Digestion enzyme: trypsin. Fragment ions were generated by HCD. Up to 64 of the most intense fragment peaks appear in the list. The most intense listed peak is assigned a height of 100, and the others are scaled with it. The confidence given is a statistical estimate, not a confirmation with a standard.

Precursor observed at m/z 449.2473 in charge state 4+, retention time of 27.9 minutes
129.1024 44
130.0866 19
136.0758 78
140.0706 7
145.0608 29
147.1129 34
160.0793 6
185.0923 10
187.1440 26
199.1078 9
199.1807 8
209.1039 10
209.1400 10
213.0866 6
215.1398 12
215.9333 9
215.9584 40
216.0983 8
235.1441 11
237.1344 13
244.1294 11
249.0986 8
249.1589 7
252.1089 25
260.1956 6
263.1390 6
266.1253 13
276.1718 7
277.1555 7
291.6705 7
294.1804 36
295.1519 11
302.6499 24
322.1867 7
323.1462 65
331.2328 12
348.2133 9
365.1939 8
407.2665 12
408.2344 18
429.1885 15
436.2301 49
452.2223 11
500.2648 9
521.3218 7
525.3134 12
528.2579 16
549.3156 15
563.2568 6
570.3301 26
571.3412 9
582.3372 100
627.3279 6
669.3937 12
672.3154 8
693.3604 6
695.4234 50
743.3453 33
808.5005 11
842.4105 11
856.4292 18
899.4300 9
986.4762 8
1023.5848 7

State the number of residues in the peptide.
18 residues long.

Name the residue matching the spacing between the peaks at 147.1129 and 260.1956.
The difference is 113.0827, which corresponds to leucine or isoleucine (L/I), residue mass 113.0841.

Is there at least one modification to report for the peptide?
No, none to report.

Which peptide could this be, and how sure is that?
SGVYQHVSGALLGGHAIK
P(correct): 99%
Alternatives: -

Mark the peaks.
  129.1024 y1-H2O
  130.0866 y1-NH3
  136.0758 immonium Y
  145.0608 b2
  147.1129 y1
  216.0983 int SGA
  244.1294 b3
  252.1089 int GGH
  260.1956 y2
  266.1253 int GHA
  291.6705 y6^2+
  322.1867 int HAI
  323.1462 int GGHA
  331.2328 y3
  348.2133 y7^2+
  365.1939 int QHV
  429.1885 int YQH
  452.2223 int QHVS
  525.3134 y5
  528.2579 int VYQH
  582.3372 y6
  672.3154 b6
  695.4234 y7
  808.5005 y8
  986.4762 b10
  1023.5848 y11

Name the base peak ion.
m/z 582.3372 is y6: the last 6 residues (GGHAIK), charge 1+.